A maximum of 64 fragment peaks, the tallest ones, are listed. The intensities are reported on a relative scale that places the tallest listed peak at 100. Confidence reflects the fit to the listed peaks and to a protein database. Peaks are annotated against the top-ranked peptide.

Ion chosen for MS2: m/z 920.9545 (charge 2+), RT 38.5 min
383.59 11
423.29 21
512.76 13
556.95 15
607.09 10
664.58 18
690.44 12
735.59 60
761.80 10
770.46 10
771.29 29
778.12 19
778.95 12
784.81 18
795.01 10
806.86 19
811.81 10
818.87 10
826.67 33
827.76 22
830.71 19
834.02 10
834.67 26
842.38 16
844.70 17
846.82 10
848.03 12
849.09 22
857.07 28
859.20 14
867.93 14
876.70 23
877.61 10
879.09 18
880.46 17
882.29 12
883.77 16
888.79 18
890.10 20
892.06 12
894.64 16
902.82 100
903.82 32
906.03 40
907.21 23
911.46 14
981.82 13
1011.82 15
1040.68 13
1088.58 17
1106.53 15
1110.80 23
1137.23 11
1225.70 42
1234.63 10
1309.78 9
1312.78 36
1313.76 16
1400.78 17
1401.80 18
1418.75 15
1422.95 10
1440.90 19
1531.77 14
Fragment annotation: y_3 423.29, y_5 664.58, y_6 735.59, y_7 834.67, y_8 981.82, b_10-H2O 1088.58, b_10 1106.53, y_9 1110.80, y_10 1225.70, y_11 1312.78, y_11 13C 1313.76, b_13-H2O 1400.78, b_13-NH3 1401.80, b_13 1418.75, y_12 1440.90, b_14 1531.77
Leading candidate: EGLTQSDEM[Oxidation]VAQILYK (firm, 99%)
Mods: oxidation on M9
Molecular formula: C79H129N19O29S
Precursor mass error: +1.1 ppm
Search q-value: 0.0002
Organism: Staphylococcus aureus
Order taken from the database: E1-T4, Q12-I13, Y15-K16

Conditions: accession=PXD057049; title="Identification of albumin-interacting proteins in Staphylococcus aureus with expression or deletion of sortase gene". Taxon: Staphylococcus aureus. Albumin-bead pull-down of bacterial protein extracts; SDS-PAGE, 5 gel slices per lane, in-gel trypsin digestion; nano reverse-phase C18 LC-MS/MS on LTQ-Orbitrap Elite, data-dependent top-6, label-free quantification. Sample details: genotype: srtA deletion; treatment: albumin bait; extract: albumin pull-down. Proteins were subjected to digestion with trypsin. Acquired on LTQ Orbitrap Elite with CID. Fragment masses are of low resolution, good to about 0.5 m/z.